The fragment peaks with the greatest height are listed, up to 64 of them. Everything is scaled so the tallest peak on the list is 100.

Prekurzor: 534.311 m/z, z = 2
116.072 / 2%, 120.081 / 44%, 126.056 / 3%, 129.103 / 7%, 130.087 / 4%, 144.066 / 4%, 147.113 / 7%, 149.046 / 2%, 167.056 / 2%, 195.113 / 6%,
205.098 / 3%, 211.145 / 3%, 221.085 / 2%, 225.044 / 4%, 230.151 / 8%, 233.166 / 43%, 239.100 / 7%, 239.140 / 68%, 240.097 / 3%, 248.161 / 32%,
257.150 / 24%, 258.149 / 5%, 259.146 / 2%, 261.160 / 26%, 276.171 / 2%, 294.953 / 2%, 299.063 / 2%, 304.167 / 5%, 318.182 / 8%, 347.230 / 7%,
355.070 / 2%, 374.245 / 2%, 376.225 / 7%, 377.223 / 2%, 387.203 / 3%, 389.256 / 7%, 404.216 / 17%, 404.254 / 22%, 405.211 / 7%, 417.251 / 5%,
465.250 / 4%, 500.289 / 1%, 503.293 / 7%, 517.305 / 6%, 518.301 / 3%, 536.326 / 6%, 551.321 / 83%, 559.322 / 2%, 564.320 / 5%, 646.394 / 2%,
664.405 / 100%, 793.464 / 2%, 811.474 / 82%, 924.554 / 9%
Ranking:
#1 [Acetyl]-TLFIFGVTK - 50%
#2 [Acetyl]-TLFLFGVTK - 50%
Leucine and isoleucine cannot be told apart here.
Fragment ions (top candidate): 116.072 a1; 120.081 F immonium; 129.103 y1-H2O; 130.087 y1-NH3; 144.066 b1; 147.113 y1; 205.098 int FG; 230.151 y2-H2O; 233.166 int LF-CO; 239.140 b2-H2O; 248.161 y2; 257.150 b2; 261.160 int LF; 304.167 int FGV; 318.182 int IFG; 347.230 y3; 374.245 int LFI; 376.225 a3; 404.216 b3; 404.254 y4; 417.251 int IFGV; 465.250 int FIFG; 517.305 b4; 551.321 y5; 646.394 y6-H2O; 664.405 y6; 793.464 y7-H2O; 811.474 y7; 924.554 y8

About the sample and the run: The origin of the sample is Homo sapiens. The sample was digested using trypsin. Fragment ions were generated by HCD.